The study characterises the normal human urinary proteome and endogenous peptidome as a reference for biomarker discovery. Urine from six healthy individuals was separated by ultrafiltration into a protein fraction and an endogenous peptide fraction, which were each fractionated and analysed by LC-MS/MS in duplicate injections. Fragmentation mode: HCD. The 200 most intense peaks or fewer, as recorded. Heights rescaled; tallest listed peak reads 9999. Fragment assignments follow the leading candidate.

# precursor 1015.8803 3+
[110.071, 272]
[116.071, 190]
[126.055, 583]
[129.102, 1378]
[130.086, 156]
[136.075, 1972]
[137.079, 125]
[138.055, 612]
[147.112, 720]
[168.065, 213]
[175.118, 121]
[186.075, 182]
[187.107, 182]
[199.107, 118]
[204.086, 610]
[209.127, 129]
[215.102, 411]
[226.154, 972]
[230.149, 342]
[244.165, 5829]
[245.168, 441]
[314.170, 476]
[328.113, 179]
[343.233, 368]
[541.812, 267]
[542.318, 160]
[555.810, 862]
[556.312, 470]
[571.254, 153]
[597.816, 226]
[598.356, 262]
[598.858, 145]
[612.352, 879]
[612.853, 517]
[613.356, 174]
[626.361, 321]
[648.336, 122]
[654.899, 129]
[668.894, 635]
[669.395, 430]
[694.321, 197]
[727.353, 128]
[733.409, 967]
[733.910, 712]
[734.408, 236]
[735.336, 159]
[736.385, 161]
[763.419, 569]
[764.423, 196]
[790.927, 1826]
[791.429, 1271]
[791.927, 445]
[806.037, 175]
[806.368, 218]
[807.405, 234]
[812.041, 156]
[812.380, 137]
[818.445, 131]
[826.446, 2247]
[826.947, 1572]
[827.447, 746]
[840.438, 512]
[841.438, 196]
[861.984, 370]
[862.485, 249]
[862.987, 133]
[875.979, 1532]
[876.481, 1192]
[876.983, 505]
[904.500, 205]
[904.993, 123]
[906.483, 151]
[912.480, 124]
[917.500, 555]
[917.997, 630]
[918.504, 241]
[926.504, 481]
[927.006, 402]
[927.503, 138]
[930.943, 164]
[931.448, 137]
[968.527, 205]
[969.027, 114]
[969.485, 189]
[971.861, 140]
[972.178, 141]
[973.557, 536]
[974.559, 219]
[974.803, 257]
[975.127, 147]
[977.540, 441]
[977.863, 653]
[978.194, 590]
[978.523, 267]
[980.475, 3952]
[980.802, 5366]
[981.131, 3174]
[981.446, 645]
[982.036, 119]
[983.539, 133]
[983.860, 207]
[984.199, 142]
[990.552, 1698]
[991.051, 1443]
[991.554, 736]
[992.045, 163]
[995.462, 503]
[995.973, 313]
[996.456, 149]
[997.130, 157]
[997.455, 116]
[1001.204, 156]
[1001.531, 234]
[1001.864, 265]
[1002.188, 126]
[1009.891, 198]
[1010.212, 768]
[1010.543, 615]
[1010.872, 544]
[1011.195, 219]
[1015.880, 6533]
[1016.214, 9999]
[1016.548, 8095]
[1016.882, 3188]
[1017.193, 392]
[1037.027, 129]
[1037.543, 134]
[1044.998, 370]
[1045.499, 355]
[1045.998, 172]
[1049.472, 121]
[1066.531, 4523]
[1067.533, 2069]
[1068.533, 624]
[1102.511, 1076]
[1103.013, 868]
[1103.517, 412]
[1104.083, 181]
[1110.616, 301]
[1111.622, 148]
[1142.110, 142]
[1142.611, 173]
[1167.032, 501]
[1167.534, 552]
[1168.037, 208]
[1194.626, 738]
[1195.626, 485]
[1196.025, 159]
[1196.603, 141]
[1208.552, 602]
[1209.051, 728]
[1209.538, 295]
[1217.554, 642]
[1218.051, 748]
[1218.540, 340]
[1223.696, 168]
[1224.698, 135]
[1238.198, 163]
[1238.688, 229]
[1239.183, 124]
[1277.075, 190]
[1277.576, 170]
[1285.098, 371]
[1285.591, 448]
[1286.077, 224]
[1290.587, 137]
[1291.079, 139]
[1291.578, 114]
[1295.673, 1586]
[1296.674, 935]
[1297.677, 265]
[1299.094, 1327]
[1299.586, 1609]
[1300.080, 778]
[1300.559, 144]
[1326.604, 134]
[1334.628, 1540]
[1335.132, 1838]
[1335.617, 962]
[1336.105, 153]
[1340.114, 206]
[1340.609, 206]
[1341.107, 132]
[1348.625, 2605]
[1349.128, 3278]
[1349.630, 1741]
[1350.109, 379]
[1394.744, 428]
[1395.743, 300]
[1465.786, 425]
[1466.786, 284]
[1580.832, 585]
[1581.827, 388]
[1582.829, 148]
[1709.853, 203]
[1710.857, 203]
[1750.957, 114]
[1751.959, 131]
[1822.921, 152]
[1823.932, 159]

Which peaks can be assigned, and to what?
- 116.071: y1
- 571.254: y5
- 727.353: y6
- 840.438: y7
- 969.485: y8
- 1066.531: y9
- 1194.626: y10
- 597.816: y10++
- 1295.673: y11
- 648.336: y11++
- 1394.744: y12
- 1465.786: y13
- 1709.853: y15
- 1822.921: y16
- 1142.110: y20++
- 977.540: y26+++
- 215.102: b2
- 314.170: b3
- 626.361: b6
- 763.419: b7
- 973.557: b9
- 1110.616: b10
- 555.810: b10++
- 1223.696: b11
- 612.352: b11++
- 668.894: b12++
- 733.409: b13++
- 790.927: b14++
- 826.446: b15++
- 1750.957: b16
- 875.979: b16++
- 926.504: b17++
- 990.552: b18++
- 1238.198: b22++
- 199.107: y2-H2O
- 917.500: b17-H2O++
- 982.036: b18-NH3++
- 187.107: a2
- 1010.212: p-NH3+++
- 1015.880: p+++
- 226.154: internal KP
- 230.149: internal TK
- 110.071: imm H
- 556.312: b10++ M+1
- 612.853: b11++ M+1
- 613.356: b11++ M+2
- 669.395: b12++ M+1
- 733.910: b13++ M+1
- 734.408: b13++ M+2
- 764.423: b7 M+1
- 791.429: b14++ M+1
- 791.927: b14++ M+2
- 826.947: b15++ M+1
- 827.447: b15++ M+2
- 841.438: y7 M+1
- 876.481: b16++ M+1
- 876.983: b16++ M+2
- 917.997: b17-H2O++ M+1
- 918.504: b17-H2O++ M+2
- 927.006: b17++ M+1
- 927.503: b17++ M+2
- 974.559: b9 M+1
- 991.051: b18++ M+1
- 991.554: b18++ M+2
- 1010.543: p-NH3+++ M+1
- 1010.872: p-NH3+++ M+2
- 1016.214: p+++ M+1
- 1016.548: p+++ M+2
- 1016.882: p+++ M+3
- 1067.533: y9 M+1
- 1068.533: y9 M+2
- 1111.622: b10 M+1
- 1142.611: y20++ M+1
- 1195.626: y10 M+1
- 1224.698: b11 M+1
- 1296.674: y11 M+1
- 1297.677: y11 M+2
- 1395.743: y12 M+1
- 1466.786: y13 M+1
- 1710.857: y15 M+1
- 1751.959: b16 M+1
- 1823.932: y16 M+1

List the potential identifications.
DVVVGRHPLHLLEDAVTKPELRPC[+57.0215]PTP, secure, 99%